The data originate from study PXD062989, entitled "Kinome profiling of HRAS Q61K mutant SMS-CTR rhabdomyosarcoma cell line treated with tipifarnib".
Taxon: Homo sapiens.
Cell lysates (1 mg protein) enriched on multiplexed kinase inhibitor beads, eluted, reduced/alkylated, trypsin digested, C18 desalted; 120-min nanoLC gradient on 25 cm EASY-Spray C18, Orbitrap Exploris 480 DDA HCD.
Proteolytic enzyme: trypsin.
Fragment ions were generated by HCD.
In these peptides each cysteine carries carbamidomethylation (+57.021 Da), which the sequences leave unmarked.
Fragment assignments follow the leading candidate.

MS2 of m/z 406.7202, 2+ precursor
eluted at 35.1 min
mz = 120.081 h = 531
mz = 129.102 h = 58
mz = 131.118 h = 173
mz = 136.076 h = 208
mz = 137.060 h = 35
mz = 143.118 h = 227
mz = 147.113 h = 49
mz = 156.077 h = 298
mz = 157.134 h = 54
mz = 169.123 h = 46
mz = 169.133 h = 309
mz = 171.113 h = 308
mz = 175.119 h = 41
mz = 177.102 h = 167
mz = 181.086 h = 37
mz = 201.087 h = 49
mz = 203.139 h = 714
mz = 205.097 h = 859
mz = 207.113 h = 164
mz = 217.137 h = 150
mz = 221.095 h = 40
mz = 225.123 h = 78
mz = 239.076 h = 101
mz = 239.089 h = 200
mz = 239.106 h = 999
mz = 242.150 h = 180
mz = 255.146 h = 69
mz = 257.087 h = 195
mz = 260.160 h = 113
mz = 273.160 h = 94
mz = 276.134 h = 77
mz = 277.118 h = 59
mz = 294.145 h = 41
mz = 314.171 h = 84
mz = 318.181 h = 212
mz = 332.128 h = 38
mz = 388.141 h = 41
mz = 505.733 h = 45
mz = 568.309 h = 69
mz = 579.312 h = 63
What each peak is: y1 +H (156.077); y2 +V (255.146); y5 +AEL (568.309); a2 (217.137)
Assignment: LMAELVH
Match confidence: 45%